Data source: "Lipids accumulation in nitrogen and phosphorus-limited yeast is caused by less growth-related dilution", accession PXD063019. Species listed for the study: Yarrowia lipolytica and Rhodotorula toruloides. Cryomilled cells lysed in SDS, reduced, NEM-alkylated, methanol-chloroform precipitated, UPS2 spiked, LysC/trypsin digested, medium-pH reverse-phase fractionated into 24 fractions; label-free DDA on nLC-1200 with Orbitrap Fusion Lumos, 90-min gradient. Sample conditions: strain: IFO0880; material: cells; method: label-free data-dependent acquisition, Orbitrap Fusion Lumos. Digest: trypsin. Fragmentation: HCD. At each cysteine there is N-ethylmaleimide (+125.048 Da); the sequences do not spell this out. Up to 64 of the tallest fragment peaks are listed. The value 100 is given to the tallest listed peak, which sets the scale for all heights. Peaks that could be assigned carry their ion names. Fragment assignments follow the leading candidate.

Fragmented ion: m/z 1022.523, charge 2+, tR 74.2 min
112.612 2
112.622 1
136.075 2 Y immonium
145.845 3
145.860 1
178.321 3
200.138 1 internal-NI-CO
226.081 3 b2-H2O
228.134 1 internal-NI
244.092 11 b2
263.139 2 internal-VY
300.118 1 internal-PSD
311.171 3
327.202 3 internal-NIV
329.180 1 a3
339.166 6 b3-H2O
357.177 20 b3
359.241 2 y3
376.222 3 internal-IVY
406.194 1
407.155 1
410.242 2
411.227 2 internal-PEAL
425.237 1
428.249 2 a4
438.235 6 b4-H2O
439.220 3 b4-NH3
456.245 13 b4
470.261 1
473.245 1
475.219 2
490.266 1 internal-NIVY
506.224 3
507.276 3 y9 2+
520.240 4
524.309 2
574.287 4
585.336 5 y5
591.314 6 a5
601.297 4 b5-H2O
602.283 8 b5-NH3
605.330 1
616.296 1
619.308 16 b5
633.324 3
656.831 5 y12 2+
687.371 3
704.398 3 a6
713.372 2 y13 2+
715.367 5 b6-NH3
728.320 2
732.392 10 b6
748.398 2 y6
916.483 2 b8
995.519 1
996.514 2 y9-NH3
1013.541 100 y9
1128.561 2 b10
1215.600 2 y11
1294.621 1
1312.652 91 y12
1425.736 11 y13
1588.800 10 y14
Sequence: ENIVYIPSDPPAYPEALR 0.99
Formula: C94H142N22O29 | Calculated monoisotopic mass: 2043.0313 Da | Explained intensity: 88% | Order not shown by the fragments: E1-N2, P11-A12, P14-E15, A16-R18